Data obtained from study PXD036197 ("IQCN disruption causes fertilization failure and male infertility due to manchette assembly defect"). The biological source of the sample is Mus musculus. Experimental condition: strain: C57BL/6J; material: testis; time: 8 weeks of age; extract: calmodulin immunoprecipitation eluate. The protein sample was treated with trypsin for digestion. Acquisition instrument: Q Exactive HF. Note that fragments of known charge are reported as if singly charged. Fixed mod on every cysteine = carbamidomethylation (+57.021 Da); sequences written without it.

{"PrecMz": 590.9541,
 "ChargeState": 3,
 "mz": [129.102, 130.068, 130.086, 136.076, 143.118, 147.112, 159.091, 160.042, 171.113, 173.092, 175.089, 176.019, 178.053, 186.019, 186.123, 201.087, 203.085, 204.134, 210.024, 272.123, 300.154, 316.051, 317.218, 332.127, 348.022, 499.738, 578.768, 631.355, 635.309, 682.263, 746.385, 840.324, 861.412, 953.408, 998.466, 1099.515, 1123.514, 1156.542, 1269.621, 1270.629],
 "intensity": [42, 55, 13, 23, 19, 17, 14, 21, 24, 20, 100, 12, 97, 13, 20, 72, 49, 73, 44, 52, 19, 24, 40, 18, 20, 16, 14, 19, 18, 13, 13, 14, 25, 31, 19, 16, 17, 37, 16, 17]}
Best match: MAEAVLGTHDDWQIGK
Confidence: high
Chemical formula: C77H119N21O25S
Error: -0.1 ppm
Share of listed intensity explained: 68%
Bonds covered: 12 of 15
Marked peaks:
y1 +K	147.112
y2 +G	204.134
y3 +I	317.218
y5 +WQ	631.355
y6 +D	746.385
y7 +D	861.412
y8 +H	998.466
y8^2	499.738
y9 +T	1099.515
y10 +G	1156.542
y10^2	578.768
y11 +L	1269.621
y11^2	635.309
b2 +MA	203.085
b3 +E	332.127
y1-H2O	129.102
y1-NH3	130.086
y2-H2O	186.123
a2	175.089
internal-AV-CO	143.118
internal-AV	171.113
internal-AE-CO	173.092
internal-AE	201.087
internal-AEA	272.123
internal-EAV	300.154
imm(W)	159.091
y11+i	1270.629